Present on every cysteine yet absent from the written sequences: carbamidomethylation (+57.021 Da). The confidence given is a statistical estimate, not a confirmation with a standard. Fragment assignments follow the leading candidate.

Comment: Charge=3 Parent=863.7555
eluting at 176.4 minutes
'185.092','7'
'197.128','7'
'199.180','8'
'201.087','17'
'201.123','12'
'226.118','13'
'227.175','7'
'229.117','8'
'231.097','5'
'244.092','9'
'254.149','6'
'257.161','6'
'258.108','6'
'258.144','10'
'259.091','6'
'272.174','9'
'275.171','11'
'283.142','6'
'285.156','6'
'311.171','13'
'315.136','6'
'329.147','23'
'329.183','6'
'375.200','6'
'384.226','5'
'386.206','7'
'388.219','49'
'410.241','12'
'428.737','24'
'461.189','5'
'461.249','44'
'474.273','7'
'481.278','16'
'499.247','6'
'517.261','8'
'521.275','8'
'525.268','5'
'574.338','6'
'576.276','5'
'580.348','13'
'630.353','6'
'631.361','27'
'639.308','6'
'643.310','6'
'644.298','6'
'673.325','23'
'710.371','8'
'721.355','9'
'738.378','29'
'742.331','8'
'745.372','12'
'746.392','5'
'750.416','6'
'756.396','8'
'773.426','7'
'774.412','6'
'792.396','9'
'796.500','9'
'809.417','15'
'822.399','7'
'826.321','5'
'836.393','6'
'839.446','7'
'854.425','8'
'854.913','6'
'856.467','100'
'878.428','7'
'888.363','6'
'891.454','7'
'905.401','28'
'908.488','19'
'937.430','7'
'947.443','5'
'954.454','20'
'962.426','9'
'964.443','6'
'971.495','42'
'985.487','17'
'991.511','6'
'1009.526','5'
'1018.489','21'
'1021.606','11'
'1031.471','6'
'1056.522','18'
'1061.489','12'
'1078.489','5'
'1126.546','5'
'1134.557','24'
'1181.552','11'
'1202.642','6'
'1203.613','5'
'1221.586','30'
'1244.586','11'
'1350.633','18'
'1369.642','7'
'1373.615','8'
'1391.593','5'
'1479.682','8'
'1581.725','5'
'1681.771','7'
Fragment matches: y2 275.17, y3 461.25, y4 574.34, y5 631.36, y7 856.47, y7++ 428.74, y8 971.50, y9 1134.56, y10 1221.59, y11 1350.63, y12 1479.68, y14 1681.77, b2 201.09, b3 329.15, b5 525.27, b6 639.31, b7 738.38, b8 809.42, b9 908.49, b10 1009.53, y2-H2O 257.16, y2-NH3 258.14, y7-NH3 839.45, y8-NH3 954.45, b7-NH3 721.36, b8-NH3 792.40, b9-NH3 891.45, b10-H2O 991.51, int(PV) 197.13, int(VT) 201.12, int(QP) 226.12, int(TE) 231.10, int(EQ) 258.11, int(EE) 259.09, int(PQG) 283.14, int(NVA) 285.16, int(PVN) 311.17, int(VNVA) 384.23, int(PVNV) 410.24, int(TTEE) 461.19, int(PVNVA) 481.28, int(PVNVAV) 580.35
Proposed peptide: AEQPVNVAVTTEESYDPQGLWQK [confident]
Mods: none; Calculated mass: 2588.2395 Da; Precursor error: +2.0 ppm; Measured neutral mass: 2588.245 Da; Stretches of unproven order: A1-E2, P4-V5, P17-Q18, Q22-K23

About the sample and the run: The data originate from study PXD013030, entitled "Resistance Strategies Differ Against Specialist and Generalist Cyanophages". Recorded for this sample: organism: Synechococcus; treatment: cyanophage infection. Digested with trypsin. Instrument: Q Exactive, HCD.